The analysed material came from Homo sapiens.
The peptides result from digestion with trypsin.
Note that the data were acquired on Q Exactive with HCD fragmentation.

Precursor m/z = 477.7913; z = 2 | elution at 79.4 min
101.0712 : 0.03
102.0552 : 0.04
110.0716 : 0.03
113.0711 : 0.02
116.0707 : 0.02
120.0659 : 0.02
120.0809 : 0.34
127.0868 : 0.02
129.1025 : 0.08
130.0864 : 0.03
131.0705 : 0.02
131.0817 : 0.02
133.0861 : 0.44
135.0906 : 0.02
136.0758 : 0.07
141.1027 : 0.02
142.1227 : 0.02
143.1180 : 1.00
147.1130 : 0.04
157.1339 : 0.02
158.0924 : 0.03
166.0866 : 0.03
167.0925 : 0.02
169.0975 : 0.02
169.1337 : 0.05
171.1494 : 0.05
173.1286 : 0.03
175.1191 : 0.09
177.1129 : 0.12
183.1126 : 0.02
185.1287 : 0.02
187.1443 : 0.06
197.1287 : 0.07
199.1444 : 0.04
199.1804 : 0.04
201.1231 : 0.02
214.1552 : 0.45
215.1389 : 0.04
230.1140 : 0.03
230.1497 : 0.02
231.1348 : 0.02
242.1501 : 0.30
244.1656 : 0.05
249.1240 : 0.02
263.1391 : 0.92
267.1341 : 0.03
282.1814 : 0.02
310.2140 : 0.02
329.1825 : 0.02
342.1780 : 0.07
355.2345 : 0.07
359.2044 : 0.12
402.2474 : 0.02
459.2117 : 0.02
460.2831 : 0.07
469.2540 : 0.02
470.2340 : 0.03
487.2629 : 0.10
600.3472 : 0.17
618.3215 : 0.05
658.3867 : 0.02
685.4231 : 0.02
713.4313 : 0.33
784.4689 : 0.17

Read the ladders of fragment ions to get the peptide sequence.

Precursor m/z 477.7913 at 2+ works out to 953.568 Da neutral mass.

y ladder as read from the C-terminus, with water plus a proton (19.018) as the base:
y1 175.1191: +156.1013 = R
y3 359.2044: +184.0853 = a gap that could be P + S
y4 487.2629: +128.0585 = Q
y5 600.3472: +113.0843 = L/I
y6 713.4313: +113.0841 = L/I
y7 784.4689: +71.0376 = A
How far from the last y ion to MH+? 170.11 = L/I with the terminal +57.02

b ions: N-terminus first, starting mass one proton (1.007):
b2 242.1501: +241.1428 = a gap that could be L/I + Q
b3 355.2345: +113.0844 = L/I

Result: [Carbamidomethyl]-LALLQ[184.0853 Da]R, incomplete where a mass is shown. Mass does not tell L from I, so L stands for either.

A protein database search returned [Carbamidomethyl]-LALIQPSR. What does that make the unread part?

184.0853: PS, 184.085 by calculation
Its calculated mass is 953.566 Da, and the precursor gives 953.568.

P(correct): 90%
Interpreted peaks:
101.0712 → immonium Q
143.1180 → a1+
157.1339 → AL-CO internal
158.0924 → y1-NH3+
175.1191 → y1+
185.1287 → AL internal
214.1552 → a2+
242.1501 → b2+
342.1780 → y3-NH3+
355.2345 → b3+
359.2044 → y3+
469.2540 → y4-H2O+
470.2340 → y4-NH3+
487.2629 → y4+
600.3472 → y5+
713.4313 → y6+
784.4689 → y7+